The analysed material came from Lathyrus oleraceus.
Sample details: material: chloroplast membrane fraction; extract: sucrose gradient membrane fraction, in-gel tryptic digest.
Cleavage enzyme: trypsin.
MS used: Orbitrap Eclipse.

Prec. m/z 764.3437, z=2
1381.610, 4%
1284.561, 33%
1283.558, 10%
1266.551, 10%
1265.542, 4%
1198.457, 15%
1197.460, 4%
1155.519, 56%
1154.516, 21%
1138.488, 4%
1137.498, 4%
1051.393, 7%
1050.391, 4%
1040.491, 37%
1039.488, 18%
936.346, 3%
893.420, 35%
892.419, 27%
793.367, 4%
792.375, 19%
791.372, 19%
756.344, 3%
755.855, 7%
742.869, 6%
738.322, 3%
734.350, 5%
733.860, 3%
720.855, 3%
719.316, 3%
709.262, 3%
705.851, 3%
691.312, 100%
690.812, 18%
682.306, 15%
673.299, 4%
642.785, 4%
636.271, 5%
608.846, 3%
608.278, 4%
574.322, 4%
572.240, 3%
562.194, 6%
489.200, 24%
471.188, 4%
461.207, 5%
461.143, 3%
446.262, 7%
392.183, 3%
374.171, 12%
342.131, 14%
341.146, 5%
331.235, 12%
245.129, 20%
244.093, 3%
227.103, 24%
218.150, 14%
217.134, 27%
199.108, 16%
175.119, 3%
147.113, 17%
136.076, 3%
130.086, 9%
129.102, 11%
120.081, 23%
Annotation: 147.113 y1 +K | 218.150 y2 +A | 331.235 y3 +L | 446.262 y4 +D | 574.322 y5 +Q | 734.350 y6 +C(cam) | 791.372 y7 +G | 892.419 y8 +T | 1039.488 y9 +F | 1154.516 y10 +N(deam) | 1283.558 y11 +E | 690.812 y12++ +P | 245.129 b2 +FP | 374.171 b3 +E | 489.200 b4 +N(deam) | 636.271 b5 +F | 1197.460 b10 | 129.102 y1-H2O | 130.086 y1-NH3 | 1137.498 y10-NH3 | 1265.542 y11-H2O | 471.188 b4-H2O | 217.134 a2 | 461.207 a4 | 199.108 int PE-CO | 227.103 int PE | 244.093 int QD | 342.131 int PEN(deam) | 461.143 int GC(cam)QD | 120.081 immonium F | 792.375 y7 M+1
Sequences that fit:
* FPEN(deam)FTGC(cam)QDLAK | 0.99
Mods: deamidation on N4 and carbamidomethylation on C8
Calculated monoisotopic mass: 1526.6711 Da
Backbone bonds with an ion: 12 of 12
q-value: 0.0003
Precursor neutral mass: 1526.673 Da
Order not shown by the fragments: none